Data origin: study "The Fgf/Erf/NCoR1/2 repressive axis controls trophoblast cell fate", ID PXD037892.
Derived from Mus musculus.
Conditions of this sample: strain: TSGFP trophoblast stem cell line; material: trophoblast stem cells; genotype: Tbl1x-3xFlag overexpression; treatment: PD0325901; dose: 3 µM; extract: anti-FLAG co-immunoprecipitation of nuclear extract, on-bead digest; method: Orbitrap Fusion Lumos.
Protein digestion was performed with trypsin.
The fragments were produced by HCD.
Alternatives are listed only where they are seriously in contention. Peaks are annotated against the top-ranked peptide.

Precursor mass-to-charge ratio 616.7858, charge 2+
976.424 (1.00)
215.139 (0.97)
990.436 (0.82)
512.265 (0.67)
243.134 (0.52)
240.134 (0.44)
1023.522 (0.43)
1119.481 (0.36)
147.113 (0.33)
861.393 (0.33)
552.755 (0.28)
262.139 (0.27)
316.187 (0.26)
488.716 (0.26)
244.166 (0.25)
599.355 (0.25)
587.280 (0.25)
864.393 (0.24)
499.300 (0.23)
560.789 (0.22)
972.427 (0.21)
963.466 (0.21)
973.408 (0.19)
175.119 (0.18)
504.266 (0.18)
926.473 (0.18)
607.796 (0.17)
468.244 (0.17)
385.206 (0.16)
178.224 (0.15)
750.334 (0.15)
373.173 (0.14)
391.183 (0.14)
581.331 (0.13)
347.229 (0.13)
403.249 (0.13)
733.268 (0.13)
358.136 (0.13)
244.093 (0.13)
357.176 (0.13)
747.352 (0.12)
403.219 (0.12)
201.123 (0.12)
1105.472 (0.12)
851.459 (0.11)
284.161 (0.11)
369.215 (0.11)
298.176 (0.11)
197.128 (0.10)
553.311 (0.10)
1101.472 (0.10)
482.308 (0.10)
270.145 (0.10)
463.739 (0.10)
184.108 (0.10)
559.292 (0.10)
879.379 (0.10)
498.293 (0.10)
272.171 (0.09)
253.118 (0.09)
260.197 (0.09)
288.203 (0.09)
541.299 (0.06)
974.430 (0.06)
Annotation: y1 = 147.113 | y2 = 262.139 | y3 = 391.183 | y4 = 504.266 | y6 = 747.352 | y7 = 861.393 | y8 = 990.436 | y9 = 1119.481 | b2 = 243.134 | y3-H2O = 373.173 | y8-H2O = 972.427 | y8-NH3 = 973.408 | y9-H2O = 1101.472 | a2 = 215.139 | internal ENL = 357.176 | internal NEN = 358.136
Top candidate: LEENENLEDK
Match probability: 0.99
Next best: none found
Modifications: none; Mass error: +0.2 ppm; Explained intensity: 35%; Bond coverage: 8 of 9; Species: Mus musculus; Precursor neutral mass: 1231.557 Da; Order not shown by the fragments: E5-N6
Likely interfering peptide: KEPEFDDEPK [z=2] - y2 = 244.166 | y6 = 750.334 | y7 = 879.379 | y8 = 976.424 | y9 = 1105.472